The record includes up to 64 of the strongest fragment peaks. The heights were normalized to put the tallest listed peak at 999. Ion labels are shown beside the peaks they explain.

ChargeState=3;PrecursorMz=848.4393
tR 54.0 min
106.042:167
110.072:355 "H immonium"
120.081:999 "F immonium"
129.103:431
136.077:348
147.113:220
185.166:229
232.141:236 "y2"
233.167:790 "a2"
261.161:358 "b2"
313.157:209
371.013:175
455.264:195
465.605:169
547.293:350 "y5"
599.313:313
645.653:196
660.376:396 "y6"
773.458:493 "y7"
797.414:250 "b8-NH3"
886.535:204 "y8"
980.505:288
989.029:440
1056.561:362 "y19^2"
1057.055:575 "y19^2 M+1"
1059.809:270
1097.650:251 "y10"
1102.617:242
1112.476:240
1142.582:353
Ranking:
#1 FLGNPATLHHEDNPNLLLSIN(+0.98)GR - fairly high
Modifications: deamidation on N21
Calculated mass: 2542.2928 Da
Intensity explained: 56%
Bond coverage: 8 of 22
From protein: Lysine--tRNA ligase, mitochondrial (MSK1, P32048)

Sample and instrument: This sample is of Saccharomyces cerevisiae origin. Sample conditions: material: mitochondria; genotype: fmp40 deletion; method: Orbitrap Exploris 480, DDA positive mode. Proteins were cut into peptides with trypsin. Precursors were fragmented using HCD.